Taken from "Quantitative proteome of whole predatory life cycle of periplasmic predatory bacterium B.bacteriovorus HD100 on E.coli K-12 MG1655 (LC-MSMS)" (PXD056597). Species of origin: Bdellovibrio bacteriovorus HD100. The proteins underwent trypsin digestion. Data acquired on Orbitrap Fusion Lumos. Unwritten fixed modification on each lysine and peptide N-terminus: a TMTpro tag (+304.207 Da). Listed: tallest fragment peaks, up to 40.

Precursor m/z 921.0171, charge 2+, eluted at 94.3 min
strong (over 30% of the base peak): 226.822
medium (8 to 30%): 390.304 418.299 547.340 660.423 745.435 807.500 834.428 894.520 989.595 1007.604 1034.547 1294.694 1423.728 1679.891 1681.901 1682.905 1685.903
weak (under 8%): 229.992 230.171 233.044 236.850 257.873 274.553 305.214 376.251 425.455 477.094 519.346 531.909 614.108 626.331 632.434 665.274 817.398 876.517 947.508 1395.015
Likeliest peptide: IELFSIPVFGAGMR
Confidence: 90%
Also possible: none
Elemental formula: C80[13C]7H138N18[15N]2O21S
Monoisotopic mass: 1840.0242 Da
Mass error: -2.5 ppm
Share of listed intensity explained: 40%
Backbone bonds with an ion: 6 of 13
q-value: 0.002
Observed mass: 1840.020 Da
Residues whose order the peaks leave open: P7-R14
Ion assignments: whole tag 305.21; a1+ 390.30; b1+ 418.30; a2+ 519.35; b2+ 547.34; a3+ 632.43; b3+ 660.42; b4+ 807.50; y8-NH3+ 817.40; y8+ 834.43; b5-H2O+ 876.52; b5+ 894.52; y9+ 947.51; b6-H2O+ 989.60; b6+ 1007.60; y10+ 1034.55; y12+ 1294.69; y13+ 1423.73